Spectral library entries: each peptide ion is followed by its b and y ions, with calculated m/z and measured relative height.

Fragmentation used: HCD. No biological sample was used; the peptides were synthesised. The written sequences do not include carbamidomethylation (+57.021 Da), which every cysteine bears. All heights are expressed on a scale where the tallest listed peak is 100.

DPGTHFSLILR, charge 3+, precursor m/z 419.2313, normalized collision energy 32
601.403 : 100 = y5
748.472 : 68 = y6
401.287 : 64 = y3
288.203 : 46 = y2
514.371 : 46 = y4
443.269 : 45 = y7 2+
175.119 : 37 = y1
522.303 : 24 = y9 2+
570.830 : 8 = y10 2+
213.087 : 7 = b2
493.793 : 6 = y8 2+
885.531 : 6 = y7
508.215 : 5 = b5
201.147 : 3 = y3 2+
541.287 : 3 = b10 2+
257.689 : 1 = y4 2+
374.739 : 1 = y6 2+
742.315 : 1 = b7

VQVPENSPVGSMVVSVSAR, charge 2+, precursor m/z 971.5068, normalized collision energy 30
808.409 : 100 = y16 2+
228.134 : 98 = b2
1188.641 : 91 = y12
1615.811 : 52 = y16
992.519 : 39 = y10
1275.673 : 26 = y13
857.943 : 22 = y17 2+
519.289 : 21 = y5
1389.715 : 19 = y14
327.203 : 15 = b3
618.357 : 14 = y6
935.498 : 13 = y9
333.188 : 12 = y3
594.824 : 12 = y12 2+
717.425 : 11 = y7
848.466 : 11 = y8
1091.588 : 9 = y11
175.119 : 7 = y1
1518.758 : 6 = y15
432.257 : 4 = y4
246.156 : 3 = y2
754.373 : 3 = b7
1714.879 : 3 = y17
638.340 : 1 = y13 2+
667.341 : 1 = b6

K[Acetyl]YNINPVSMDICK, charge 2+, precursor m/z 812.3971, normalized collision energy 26
949.448 : 100 = y8
1063.491 : 64 = y9
448.219 : 57 = b3
334.176 : 46 = b2
561.303 : 39 = b4
1290.618 : 33 = y11
753.327 : 30 = y6
675.346 : 22 = b5
307.143 : 19 = y2
1176.575 : 18 = y10
535.254 : 14 = y4
420.228 : 12 = y3
666.295 : 10 = y5
852.395 : 6 = y7
871.467 : 5 = b7
1453.681 : 5 = y12
147.113 : 3 = y1
659.329 : 3 = b11 2+
772.399 : 2 = b6
1204.567 : 2 = b10
475.228 : 1 = y8 2+
727.344 : 1 = y12 2+
958.499 : 1 = b8
1317.651 : 1 = b11

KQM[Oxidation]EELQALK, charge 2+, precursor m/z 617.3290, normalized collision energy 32
147.113 : 100 = y1
260.197 : 65 = y2
974.461 : 60 = b8
331.234 : 50 = y3
977.497 : 50 = y8
544.276 : 40 = b9 2+
662.281 : 35 = b5
775.365 : 35 = b6
830.462 : 35 = y7
452.216 : 25 = b7 2+
572.377 : 25 = y5
903.424 : 25 = b7
1087.545 : 25 = b9
1105.556 : 25 = y9
257.161 : 20 = b2
388.186 : 20 = b6 2+
459.293 : 20 = y4
487.734 : 20 = b8 2+
701.419 : 20 = y6
553.282 : 15 = y9 2+
533.239 : 10 = b4
331.644 : 5 = b5 2+
404.196 : 5 = b3